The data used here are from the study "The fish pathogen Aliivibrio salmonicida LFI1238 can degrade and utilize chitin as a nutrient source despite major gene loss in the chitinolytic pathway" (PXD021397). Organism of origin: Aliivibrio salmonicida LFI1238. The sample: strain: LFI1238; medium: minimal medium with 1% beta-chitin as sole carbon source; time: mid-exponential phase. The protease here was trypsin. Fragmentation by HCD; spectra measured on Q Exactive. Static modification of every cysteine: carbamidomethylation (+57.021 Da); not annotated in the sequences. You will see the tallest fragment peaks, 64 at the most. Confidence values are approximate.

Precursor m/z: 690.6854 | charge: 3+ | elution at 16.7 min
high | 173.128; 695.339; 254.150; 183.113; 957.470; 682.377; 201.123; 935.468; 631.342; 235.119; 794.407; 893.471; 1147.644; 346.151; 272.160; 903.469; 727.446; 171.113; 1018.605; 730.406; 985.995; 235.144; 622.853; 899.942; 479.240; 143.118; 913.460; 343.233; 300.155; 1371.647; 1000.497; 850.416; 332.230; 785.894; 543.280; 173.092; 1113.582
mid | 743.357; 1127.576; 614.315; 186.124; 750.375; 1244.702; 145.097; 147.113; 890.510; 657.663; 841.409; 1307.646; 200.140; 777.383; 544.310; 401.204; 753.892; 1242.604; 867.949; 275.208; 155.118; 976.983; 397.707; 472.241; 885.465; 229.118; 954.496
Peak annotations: 147.11 [y1 +K], 275.21 [y2 +K], 332.23 [y3 +G], 695.34 [y6 +SM(ox)E], 794.41 [y7 +V], 397.71 [y7 2+], 957.47 [y8 +Y], 479.24 [y8 2+], 1127.58 [y10 +GI], 1242.60 [y11 +D], 1371.65 [y12 +E], 750.38 [y13 2+ +K], 785.89 [y14 2+ +A], 850.42 [y15 2+ +E], 899.94 [y16 2+ +V], 935.47 [y17 2+ +A], 986.00 [y18 2+ +T], 657.66 [y18 3+], 201.12 [b2 +VT], 272.16 [b3 +A], 472.24 [b9 2+], 1000.50 [b10 +G], 1113.58 [b11 +I], 544.31 [y5-CH4SO], 631.34 [y6-CH4SO], 730.41 [y7-CH4SO], 777.38 [y7-NH3], 893.47 [y8-CH4SO], 1307.65 [y12-CH4SO], 753.89 [y14-CH4SO 2+], 841.41 [y15-H2O 2+], 867.95 [y16-CH4SO 2+], 903.47 [y17-CH4SO 2+], 976.98 [y18-H2O 2+], 183.11 [b2-H2O], 254.15 [b3-H2O], 682.38 [b7-NH3], 173.13 [a2], 143.12 [int(AV-CO)], 145.10 [int(TA-CO)], 171.11 [int(AV)], 173.09 [int(TA)], 186.12 [int(GK)], 200.14 [int(AK)], 229.12 [int(VE)], 300.16 [int(AVE)], 401.20 [int(TAVE)]
Candidate peptides:
* VTAVEAKEDGIYVSM(ox)EGKK	very high
PTMs: oxidation on M15 | Formula: C89H148N22O32S | Monoisotopic mass: 2069.0351 Da | Precursor mass error: -0.3 ppm | Explained intensity: 79% | Protein's organism: Aliivibrio salmonicida | Neutral mass: 2069.034 Da | Order taken from the database: S14-E16